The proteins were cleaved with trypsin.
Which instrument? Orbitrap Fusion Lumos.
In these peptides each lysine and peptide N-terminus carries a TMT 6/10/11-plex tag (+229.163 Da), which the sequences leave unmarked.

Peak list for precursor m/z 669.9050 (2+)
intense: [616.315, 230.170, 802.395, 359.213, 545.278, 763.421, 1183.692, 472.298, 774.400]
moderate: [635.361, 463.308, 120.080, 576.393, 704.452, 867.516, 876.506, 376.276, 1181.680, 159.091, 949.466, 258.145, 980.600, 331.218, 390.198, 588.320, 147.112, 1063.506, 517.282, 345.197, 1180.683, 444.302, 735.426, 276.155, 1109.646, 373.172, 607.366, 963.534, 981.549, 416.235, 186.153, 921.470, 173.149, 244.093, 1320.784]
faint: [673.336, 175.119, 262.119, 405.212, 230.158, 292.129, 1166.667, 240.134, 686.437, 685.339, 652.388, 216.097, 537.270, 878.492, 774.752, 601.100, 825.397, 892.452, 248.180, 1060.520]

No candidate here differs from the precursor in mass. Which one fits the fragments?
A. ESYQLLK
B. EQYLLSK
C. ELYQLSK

Answer: C
Matched ions (b and y): 4 for A, 8 for B and 12 for C.

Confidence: very strong
Assignments: whole tag at 230.170, a1 at 331.218, b1 at 359.213, y1 at 376.276, internal LYQ at 405.212, a2 at 444.302, y2 at 463.308, b2 at 472.298, y3 at 576.393, a3 at 607.366, b3 at 635.361, y4-H2O at 686.437, y4 at 704.452, a4 at 735.426, b4 at 763.421, y5 at 867.516, b5 at 876.506, b6 at 963.534, y6 at 980.600